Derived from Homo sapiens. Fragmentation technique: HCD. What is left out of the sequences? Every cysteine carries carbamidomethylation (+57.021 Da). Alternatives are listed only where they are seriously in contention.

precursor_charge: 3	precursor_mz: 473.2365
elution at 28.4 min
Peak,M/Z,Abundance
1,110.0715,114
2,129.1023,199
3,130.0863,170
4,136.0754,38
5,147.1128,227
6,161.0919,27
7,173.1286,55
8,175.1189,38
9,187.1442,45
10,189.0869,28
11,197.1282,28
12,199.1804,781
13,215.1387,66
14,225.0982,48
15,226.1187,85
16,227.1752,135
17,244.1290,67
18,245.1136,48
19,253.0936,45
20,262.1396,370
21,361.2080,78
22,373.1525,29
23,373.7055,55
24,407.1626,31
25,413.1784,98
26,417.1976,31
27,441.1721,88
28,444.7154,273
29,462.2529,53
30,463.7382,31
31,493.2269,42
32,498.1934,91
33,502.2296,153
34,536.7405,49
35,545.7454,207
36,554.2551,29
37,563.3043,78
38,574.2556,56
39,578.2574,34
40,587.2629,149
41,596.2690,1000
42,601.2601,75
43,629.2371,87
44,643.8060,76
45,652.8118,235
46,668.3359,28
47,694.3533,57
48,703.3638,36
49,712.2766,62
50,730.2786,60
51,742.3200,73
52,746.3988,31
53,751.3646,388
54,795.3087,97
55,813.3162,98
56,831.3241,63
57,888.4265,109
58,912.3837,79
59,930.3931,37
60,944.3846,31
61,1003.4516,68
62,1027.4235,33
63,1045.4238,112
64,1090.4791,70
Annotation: 596.2690: y11++; 199.1804: a2+; 751.3646: y7+; 262.1396: y2+; 444.7154: y8++; 652.8118: y12++; 147.1128: y1+; 545.7454: y10++; 129.1023: y1-H2O+; 130.0863: y1-NH3+; 502.2296: y9++; 587.2629: y11-H2O++; 227.1752: b2+; 110.0715: imm(H); 888.4265: y8+; 441.1721: int TSDH; 361.2080: y3+; 563.3043: y5+; 643.8060: y12-H2O++; 1090.4791: y10+; 1003.4516: y9+; 244.1290: y2-H2O+; 215.1387: int IT; 462.2529: y4+; 536.7405: y10-H2O++; 225.0982: int DH-CO; 245.1136: y2-NH3+; 253.0936: int DH; 187.1442: int IT-CO; 493.2269: y9-H2O++; 417.1976: int ITSD; 189.0869: int TS; 197.1282: int IT-H2O; 161.0919: int TS-CO
Candidate: IITSDHGMTTVDK
Confidence: confident
Lower-ranked matches: none close
Modifications: none | Molecular formula: C59H100N16O22S | Calculated mass: 1416.6919 Da | Precursor mass error: -3.0 ppm | Backbone bonds with an ion: 11 of 12 | Stretches of unproven order: G7-M8